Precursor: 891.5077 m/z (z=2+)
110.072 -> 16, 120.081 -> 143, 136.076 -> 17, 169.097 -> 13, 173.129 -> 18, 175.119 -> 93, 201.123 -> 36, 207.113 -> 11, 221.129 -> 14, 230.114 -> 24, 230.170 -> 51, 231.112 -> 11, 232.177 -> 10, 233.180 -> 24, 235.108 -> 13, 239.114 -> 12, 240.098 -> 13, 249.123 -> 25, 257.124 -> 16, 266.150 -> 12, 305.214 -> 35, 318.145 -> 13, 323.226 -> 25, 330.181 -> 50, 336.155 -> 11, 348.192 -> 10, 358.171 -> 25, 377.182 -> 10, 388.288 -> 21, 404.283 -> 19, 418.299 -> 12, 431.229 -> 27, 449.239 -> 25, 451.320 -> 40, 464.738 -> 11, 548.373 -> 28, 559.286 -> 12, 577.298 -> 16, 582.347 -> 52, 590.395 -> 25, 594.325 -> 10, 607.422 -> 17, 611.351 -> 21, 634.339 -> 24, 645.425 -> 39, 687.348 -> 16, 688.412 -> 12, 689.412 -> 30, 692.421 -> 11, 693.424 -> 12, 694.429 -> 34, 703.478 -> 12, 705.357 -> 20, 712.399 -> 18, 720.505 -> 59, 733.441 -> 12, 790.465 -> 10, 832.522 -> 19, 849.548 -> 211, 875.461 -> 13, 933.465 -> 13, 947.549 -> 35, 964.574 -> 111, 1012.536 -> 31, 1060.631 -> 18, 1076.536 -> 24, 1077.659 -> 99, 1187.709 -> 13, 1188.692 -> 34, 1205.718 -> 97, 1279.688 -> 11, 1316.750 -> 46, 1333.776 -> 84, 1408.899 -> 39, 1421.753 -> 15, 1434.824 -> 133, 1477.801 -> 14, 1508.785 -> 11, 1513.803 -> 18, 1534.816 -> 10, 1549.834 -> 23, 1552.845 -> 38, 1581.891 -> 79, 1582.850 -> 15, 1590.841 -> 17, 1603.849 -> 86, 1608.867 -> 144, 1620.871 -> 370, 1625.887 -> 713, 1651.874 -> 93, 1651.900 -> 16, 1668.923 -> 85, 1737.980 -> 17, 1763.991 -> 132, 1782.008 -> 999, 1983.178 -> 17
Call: LSFTQQIDELK(tmtpro)R
Certainty: 99%
Alternative assignments: none found
Mods: a TMTpro tag on K11 | Theoretical neutral mass: 1781.0008 Da | Mass error: +0.0 ppm | Bonds covered: 11 of 11 | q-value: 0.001 | Source protein: Myosin heavy chain, cardiac muscle isoform isoform X3 (LOC103050634, A0A9F2QWV4) | Precursor neutral mass: 1781.001 Da | Order taken from the database: none
Identified fragments:
- imm. F, 120.081
- a2+, 173.129
- y1+, 175.119
- b2+, 201.123
- intact tag, 305.214
- internal SFT-H2O, 318.145
- b3-H2O+, 330.181
- internal SFT, 336.155
- b3+, 348.192
- internal TQQ, 358.171
- internal FTQ, 377.182
- b4-H2O+, 431.229
- b4+, 449.239
- b5-H2O+, 559.286
- b5+, 577.298
- y2-NH3+, 590.395
- y2+, 607.422
- b6-H2O+, 687.348
- y3-NH3+, 703.478
- b6+, 705.357
- y3+, 720.505
- internal DELK(tmtpro), 790.465
- y4-NH3+, 832.522
- y4+, 849.548
- b8+, 933.465
- y5-NH3+, 947.549
- y5+, 964.574
- y6-NH3+, 1060.631
- y6+, 1077.659
- y7-H2O+, 1187.709
- y7-NH3+, 1188.692
- y7+, 1205.718
- y8-NH3+, 1316.750
- y8+, 1333.776
- y9+, 1434.824
- y10+, 1581.891
- y11-NH3+, 1651.900
- y11+, 1668.923
- prec+, 1782.008

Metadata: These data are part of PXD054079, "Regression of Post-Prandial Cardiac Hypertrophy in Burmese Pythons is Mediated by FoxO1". Taxonomy: Python bivittatus. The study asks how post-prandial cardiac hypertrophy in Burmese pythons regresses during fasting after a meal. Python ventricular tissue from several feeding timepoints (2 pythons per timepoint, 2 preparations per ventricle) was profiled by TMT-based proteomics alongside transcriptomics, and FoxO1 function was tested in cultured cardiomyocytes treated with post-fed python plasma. The sample: material: heart ventricle tissue; mixed: pooled feeding timepoints (TMT multiplex). Proteins were subjected to digestion with trypsin. What were the spectra measured on? Q Exactive HF-X. Multiply charged fragments may be listed at their singly charged m/z, since the data were charge-deconvoluted.